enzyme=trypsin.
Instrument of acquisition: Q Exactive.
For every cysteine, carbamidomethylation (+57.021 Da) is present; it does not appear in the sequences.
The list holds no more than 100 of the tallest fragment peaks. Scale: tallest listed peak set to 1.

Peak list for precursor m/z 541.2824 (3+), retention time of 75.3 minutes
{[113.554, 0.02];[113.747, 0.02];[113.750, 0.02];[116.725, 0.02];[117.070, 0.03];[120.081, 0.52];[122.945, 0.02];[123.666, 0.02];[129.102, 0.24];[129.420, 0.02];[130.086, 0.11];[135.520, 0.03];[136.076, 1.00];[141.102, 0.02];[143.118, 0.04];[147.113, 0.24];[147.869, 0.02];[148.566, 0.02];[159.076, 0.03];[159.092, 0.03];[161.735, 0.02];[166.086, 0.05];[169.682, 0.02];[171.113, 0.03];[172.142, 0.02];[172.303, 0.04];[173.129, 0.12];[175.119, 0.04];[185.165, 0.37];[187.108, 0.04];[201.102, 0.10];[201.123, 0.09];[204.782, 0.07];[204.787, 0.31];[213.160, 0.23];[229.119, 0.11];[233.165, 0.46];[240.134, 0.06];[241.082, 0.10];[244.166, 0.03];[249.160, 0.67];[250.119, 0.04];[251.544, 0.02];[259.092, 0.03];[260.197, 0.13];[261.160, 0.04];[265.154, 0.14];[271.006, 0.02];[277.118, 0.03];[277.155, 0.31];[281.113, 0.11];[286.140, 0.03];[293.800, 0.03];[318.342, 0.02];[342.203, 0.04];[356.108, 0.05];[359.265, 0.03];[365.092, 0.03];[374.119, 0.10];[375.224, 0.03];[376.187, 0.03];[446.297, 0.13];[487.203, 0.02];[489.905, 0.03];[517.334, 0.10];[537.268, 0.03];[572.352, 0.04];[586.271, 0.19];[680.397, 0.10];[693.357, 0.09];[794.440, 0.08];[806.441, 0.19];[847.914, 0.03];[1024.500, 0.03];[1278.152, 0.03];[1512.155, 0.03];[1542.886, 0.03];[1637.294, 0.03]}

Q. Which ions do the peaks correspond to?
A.
* 129.102 = y1-H2O
* 130.086 = y1-NH3
* 136.076 = imm Y
* 147.113 = y1
* 185.165 = a2
* 213.160 = b2
* 260.197 = y2
* 342.203 = b3
* 356.108 = internal-EED-H2O
* 359.265 = y3
* 374.119 = internal-EED
* 446.297 = y4
* 487.203 = internal-EEDI
* 517.334 = y5
* 586.271 = b5
* 680.397 = y6
* 794.440 = y7

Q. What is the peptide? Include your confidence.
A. IVEEDIENYASVIK 99%

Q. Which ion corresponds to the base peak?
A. The peak at m/z 136.076 is imm Y: the immonium ion of tyrosine.

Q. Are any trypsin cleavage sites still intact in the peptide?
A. No missed cleavages.

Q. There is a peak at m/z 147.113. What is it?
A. m/z 147.113 is y1: the last residue (K), charge 1+.

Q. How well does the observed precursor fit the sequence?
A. A theoretical m/z of 541.2822 puts the error at +0.4 ppm.